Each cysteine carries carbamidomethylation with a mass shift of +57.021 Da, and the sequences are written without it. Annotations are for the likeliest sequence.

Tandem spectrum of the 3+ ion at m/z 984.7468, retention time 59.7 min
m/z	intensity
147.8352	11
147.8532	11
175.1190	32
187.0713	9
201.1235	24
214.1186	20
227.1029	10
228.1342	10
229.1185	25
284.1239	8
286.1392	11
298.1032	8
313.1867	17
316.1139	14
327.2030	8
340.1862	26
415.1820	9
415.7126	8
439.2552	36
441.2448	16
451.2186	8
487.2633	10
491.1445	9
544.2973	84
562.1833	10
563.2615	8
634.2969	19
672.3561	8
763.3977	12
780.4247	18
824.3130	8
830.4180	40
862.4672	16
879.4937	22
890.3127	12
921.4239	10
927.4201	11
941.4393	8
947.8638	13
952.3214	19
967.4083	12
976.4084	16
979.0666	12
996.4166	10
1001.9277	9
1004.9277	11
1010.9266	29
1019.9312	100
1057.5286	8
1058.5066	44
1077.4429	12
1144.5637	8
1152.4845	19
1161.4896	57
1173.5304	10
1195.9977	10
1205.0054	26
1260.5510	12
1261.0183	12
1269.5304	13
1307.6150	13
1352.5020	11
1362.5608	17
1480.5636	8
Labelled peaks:
y1: 175.1190
a2: 201.1235
int. AAA: 214.1186
b2: 229.1185
b3: 286.1392
int. EGE-H2O: 298.1032
int. EGE: 316.1139
b4: 415.1820
y7 2+: 415.7126
y4: 563.2615
y5: 634.2969
y7: 830.4180
b9: 952.3214
precursor-NH3 3+: 979.0666
y10: 1058.5066
y22 2+: 1077.4429
y24-H2O 2+: 1152.4845
y24 2+: 1161.4896
y11: 1173.5304
y25-H2O 2+: 1195.9977
y25 2+: 1205.0054
y26-NH3 2+: 1261.0183
y26 2+: 1269.5304
y28 2+: 1362.5608
Possible peptides:
* VEGEESPADPAAAAASSNSDGGNPVAMQER with a calcium ion in place of two protons (+37.947 Da); the site is not settled (prob. 40%)
* something unlisted (prob. 60%)
Measured neutral mass: 2951.219 Da

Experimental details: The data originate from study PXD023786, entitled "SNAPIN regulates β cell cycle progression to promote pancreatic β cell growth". Origin (species): Mus musculus. Anti-Flag immunoprecipitation eluates from Min6 cells were reduced with DTT, alkylated with iodoacetamide, digested with trypsin on 10 kDa filters (FASP), desalted on StageTips, and analysed by shotgun LC-MS/MS on an Orbitrap Fusion Lumos. Experimental condition: strain: Min6; material: pancreatic beta cell line cells; treatment: anti-Flag pull-down; extract: Flag immunoprecipitation eluate. Digestion: trypsin. Fragmentation was carried out by HCD, with Orbitrap Fusion Lumos as the instrument.